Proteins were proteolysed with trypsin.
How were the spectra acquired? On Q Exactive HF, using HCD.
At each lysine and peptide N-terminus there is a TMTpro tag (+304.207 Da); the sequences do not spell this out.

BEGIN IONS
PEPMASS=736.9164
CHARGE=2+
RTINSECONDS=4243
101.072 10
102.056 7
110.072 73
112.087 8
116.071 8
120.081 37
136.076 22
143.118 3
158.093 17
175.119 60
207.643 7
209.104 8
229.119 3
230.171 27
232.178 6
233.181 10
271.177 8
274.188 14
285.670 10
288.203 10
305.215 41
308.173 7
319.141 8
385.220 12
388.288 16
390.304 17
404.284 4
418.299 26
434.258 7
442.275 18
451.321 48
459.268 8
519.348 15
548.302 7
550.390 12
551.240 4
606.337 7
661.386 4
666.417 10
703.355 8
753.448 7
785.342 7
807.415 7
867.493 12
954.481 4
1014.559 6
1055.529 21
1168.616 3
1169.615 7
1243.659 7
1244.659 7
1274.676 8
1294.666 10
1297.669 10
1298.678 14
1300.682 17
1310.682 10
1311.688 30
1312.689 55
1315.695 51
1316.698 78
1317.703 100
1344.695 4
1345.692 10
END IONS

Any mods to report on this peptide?
Nope.

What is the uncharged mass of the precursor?
1471.818 Da, obtained as 2 × (m/z − 1.00728).

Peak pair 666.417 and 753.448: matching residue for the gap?
The residue matching the gap of 87.031 is serine (S), residue mass 87.032.

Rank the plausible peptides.
- LTFSNFGNLR: very high

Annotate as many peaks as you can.
R-17 immonium = 112.09, F immonium = 120.08, y1-17 = 158.09, y1 = 175.12, y2-17 = 271.18, y2 = 288.20, whole tag = 305.22, NFG internal = 319.14, y3-17 = 385.22, a1 = 390.30, b1 = 418.30, y4 = 459.27, b2 = 519.35, y5 = 606.34, b3 = 666.42, y6-17 = 703.36, b4 = 753.45, y7 = 807.42, b5 = 867.49, y8 = 954.48, b6 = 1014.56, y9 = 1055.53

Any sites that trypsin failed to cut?
Zero.

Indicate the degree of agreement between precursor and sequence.
The m/z should be 736.9127 in theory, so the error is +5.1 ppm.

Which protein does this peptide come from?
Liprin-beta-1 (Ppfibp1, Q8C8U0), residues 864 to 873.